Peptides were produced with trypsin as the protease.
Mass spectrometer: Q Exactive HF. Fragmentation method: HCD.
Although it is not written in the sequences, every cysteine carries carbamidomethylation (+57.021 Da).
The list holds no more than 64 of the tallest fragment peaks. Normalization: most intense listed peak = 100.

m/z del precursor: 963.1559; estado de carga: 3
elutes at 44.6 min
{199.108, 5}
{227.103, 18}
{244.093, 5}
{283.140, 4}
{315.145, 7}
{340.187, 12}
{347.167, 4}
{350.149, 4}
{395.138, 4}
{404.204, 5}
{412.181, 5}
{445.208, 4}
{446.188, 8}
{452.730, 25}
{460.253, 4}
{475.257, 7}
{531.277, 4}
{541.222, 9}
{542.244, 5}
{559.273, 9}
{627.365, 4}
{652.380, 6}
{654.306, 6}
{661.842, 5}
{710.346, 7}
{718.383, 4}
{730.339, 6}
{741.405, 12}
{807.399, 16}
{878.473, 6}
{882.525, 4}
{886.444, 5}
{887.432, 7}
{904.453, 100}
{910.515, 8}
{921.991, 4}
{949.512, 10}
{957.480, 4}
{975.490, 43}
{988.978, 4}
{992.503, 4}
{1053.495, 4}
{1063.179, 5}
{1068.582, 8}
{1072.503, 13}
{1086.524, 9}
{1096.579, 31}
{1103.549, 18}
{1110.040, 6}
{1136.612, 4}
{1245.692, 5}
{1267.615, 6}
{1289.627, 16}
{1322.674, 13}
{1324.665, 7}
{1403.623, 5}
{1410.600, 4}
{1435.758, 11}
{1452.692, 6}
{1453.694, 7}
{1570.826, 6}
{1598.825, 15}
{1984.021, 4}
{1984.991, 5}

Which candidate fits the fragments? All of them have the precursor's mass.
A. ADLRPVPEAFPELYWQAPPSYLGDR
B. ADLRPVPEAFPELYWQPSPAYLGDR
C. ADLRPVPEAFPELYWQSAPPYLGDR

Chosen: A (ADLRPVPEAFPELYWQAPPSYLGDR). Tally of matched b and y ions: 22 for A, 16 for B and 16 for C.

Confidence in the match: 0.99
What each peak is:
199.108,int. PE-CO
227.103,int. PE
315.145,int. WQ
340.187,int. PEL
347.167,y3
350.149,int. YW
404.204,y7(2+)
445.208,int. PEAF
452.730,y8(2+)
460.253,y4
475.257,b9(2+)
652.380,b6
661.842,b12(2+)
710.346,y6
718.383,b13(2+)
807.399,y7
878.473,b8
886.444,y8-H2O
887.432,y8-NH3
904.453,y8
949.512,b9
957.480,prec-NH3(3+)
975.490,y9
992.503,b17(2+)
1068.582,a10
1086.524,y10-NH3
1096.579,b10
1103.549,y10
1289.627,y11
1322.674,b12
1435.758,b13
1452.692,y12
1453.694,y12 iso1
1570.826,a14
1598.825,b14